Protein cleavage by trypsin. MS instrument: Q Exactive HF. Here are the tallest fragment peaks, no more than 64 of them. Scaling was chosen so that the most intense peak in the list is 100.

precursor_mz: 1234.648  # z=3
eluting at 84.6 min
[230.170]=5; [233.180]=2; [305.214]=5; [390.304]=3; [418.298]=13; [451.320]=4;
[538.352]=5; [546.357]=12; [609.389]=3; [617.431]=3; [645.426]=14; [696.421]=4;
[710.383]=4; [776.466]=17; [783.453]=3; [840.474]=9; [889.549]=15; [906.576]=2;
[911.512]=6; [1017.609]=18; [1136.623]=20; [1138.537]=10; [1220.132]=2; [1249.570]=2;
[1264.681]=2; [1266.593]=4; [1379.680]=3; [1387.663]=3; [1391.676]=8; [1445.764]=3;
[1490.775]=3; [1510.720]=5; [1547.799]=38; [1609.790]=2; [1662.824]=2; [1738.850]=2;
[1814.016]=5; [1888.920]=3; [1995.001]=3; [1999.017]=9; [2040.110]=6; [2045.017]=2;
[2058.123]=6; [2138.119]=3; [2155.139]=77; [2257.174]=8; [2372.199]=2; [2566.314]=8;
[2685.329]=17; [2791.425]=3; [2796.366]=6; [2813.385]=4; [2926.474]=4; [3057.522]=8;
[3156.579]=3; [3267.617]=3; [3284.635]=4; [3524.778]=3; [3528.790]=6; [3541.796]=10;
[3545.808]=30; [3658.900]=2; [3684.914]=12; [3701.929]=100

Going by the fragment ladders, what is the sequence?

The precursor at m/z 1234.648, charge 3+, has a neutral mass of 3700.922 Da.

y series, reading in from the C-terminus, initial value water plus a proton (19.018):
y1 451.320: +432.302 = K(+304.21)
y2 538.352: +87.032 = S
y3 609.389: +71.037 = A
y4 696.421: +87.032 = S
y5 783.453: +87.032 = S
y6 840.474: +57.021 = G
y7 911.512: +71.038 = A
y9 1136.623: +225.111 = a gap that fits P + Q (order open)
y10 1264.681: +128.058 = Q
y12 1490.775: +226.094 = a gap that fits E + P (order open)
y13 1547.799: +57.024 = G
y14 1662.824: +115.025 = a mass that would fit D
y16 1888.920: +226.096 = a gap that fits E + P (order open)
y17 2045.017: +156.097 = R
y19 2257.174: +212.157 = a gap that fits L/I + V (order open)
y20 2372.199: +115.025 = D
y? 2685.329: +313.130 = residues left unassigned
y? 2813.385: +128.056 = Q
y? 2926.474: +113.089 = L/I
y? 3057.522: +131.048 = M
y? 3156.579: +99.057 = V
y? 3284.635: +128.056 = Q
Delta (MH+ - last y): 417.29 = L/I with the terminal +304.21

Stepping through the b ions from the N-terminus, beginning from a proton (1.007):
b1 418.298: +417.291 = L/I with the terminal +304.21
b2 546.357: +128.059 = Q
b3 645.426: +99.069 = V
b4 776.466: +131.040 = M
b5 889.549: +113.083 = L/I
b6 1017.609: +128.060 = Q
b? 1445.764: +428.155 = residues left unassigned
b? 1814.016: +368.252 = residues left unassigned
b? 2040.110: +226.094 = a gap that fits E + P (order open)
b? 2155.139: +115.029 = a mass that would fit D
b? 2566.314: +411.175 = residues left unassigned
b? 2791.425: +225.111 = a gap that fits P + Q (order open)

That gives (tmtpro)-LQVMLQ{313.130}D{212.157}R{226.094}{115.029}G{226.094}Q{225.111}AGSSASK(tmtpro); these steps do not settle the rest. Each L may be isoleucine.

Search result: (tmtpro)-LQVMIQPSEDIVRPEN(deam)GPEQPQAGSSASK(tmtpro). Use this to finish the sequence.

313.130 Da is PSE, whose residues add up to 313.127.
212.157 Da is IV, whose residues add up to 212.152.
226.094 Da is PE, whose residues add up to 226.095.
115.029 Da is N(deam), whose residues add up to 115.027.
226.094 Da is PE, whose residues add up to 226.095.
225.111 Da is PQ, whose residues add up to 225.111.
Whole peptide: calculated 3700.923 Da, measured 3700.922.

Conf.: 99%
Ions assigned: {"305.214": "whole tag", "390.304": "a1", "418.298": "b1", "451.320": "y1", "538.352": "y2", "546.357": "b2", "609.389": "y3", "617.431": "a3", "645.426": "b3", "696.421": "y4", "776.466": "b4", "783.453": "y5", "840.474": "y6", "889.549": "b5", "911.512": "y7", "1017.609": "b6", "1136.623": "y9", "1264.681": "y10", "1445.764": "b10", "1490.775": "y12", "1547.799": "y13", "1662.824": "y14", "1814.016": "b13", "1888.920": "y16", "2040.110": "b15", "2045.017": "y17", "2138.119": "b16-NH3", "2155.139": "b16", "2257.174": "y19", "2372.199": "y20", "2566.314": "b20", "2685.329": "y23", "2791.425": "b22", "2796.366": "y24-NH3", "2813.385": "y24", "2926.474": "y25", "3057.522": "y26", "3156.579": "y27", "3267.617": "y28-NH3", "3284.635": "y28", "3701.929": "p"}